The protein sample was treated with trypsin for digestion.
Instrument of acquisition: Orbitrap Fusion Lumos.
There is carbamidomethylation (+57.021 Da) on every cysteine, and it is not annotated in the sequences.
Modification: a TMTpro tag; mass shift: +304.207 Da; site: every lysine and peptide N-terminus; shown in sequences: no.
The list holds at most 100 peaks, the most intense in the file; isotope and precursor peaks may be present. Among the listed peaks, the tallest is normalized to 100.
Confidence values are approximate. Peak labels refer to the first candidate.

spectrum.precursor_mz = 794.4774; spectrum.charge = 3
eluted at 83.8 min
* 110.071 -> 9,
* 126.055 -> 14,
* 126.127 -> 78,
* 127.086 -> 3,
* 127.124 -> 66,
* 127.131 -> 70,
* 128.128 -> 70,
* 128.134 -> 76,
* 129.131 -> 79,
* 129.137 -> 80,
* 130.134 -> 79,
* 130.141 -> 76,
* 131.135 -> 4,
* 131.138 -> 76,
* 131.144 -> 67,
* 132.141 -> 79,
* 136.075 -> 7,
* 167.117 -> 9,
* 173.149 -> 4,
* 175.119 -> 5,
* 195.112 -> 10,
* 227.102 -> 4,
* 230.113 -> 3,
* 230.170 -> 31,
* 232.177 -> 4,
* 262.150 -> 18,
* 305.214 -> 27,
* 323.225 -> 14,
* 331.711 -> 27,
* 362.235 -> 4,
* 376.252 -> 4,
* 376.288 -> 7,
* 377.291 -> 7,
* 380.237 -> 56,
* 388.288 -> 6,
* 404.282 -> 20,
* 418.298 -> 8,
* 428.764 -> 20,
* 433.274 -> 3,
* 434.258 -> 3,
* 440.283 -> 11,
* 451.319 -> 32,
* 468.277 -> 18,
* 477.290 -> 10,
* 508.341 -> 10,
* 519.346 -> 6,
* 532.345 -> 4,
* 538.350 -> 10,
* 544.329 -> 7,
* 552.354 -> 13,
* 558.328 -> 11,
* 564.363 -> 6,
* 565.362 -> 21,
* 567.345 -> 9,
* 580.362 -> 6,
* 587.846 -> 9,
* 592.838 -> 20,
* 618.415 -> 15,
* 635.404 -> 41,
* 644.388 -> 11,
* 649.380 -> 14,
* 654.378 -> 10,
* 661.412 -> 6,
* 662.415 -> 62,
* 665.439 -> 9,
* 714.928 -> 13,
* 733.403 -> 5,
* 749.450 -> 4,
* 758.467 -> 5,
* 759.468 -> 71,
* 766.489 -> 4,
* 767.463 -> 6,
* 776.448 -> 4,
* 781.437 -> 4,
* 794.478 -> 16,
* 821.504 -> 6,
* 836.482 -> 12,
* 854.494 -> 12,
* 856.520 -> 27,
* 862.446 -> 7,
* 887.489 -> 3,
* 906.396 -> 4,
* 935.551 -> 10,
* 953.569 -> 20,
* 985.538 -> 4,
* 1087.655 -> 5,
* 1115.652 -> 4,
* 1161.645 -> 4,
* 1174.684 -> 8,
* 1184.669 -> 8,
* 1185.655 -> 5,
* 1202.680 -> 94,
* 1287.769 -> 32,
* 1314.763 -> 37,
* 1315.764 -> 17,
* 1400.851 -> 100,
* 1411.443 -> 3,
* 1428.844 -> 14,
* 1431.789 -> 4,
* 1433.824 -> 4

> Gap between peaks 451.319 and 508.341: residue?
The peaks are 57.022 apart, matching glycine (G) with residue mass 57.021.

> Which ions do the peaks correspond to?
451.319 y1; 508.341 y2; 565.362 y3; 662.415 y4; 331.711 y4(2+); 759.468 y5; 380.237 y5(2+); 856.520 y6; 428.764 y6(2+); 953.569 y7; 477.290 y7(2+); 376.252 b1; 1115.652 b9; 558.328 b9(2+); 1202.680 b10; 1428.844 b12; 714.928 b12(2+); 985.538 b8-NH3; 1184.669 b10-H2O; 1185.655 b10-NH3; 592.838 b10-H2O(2+); 649.380 b11-H2O(2+); 1087.655 a9; 1174.684 a10; 1400.851 a12; 794.478 precursor(3+); 167.117 internal-PP-CO; 195.112 internal-PP; 305.214 whole tag; 126.127 reporter; 127.124 reporter; 127.131 reporter; 128.128 reporter; 128.134 reporter; 129.131 reporter; 129.137 reporter; 130.134 reporter; 130.141 reporter; 131.135 reporter; 131.138 reporter; 131.144 reporter; 132.141 reporter

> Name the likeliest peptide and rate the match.
ARPTSAGGLSLLPPPPGGK
Est. probability: 99%